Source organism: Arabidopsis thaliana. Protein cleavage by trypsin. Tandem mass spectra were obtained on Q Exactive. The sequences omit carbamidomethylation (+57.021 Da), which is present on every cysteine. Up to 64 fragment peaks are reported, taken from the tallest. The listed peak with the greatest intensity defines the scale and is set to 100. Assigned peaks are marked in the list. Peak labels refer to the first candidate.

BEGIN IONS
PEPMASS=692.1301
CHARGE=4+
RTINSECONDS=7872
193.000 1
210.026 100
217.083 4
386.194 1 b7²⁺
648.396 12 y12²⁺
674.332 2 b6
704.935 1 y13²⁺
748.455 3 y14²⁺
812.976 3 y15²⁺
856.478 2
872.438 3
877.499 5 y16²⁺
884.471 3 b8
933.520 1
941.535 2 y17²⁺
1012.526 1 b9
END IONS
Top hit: GFERPSPIQEESIPIALTGRDILAR
Estimated confidence: probable, 90%
Modified residues: none
Molecular formula: C122H201N35O38
Matched intensity: 24%
Cleavages seen: 8 of 24
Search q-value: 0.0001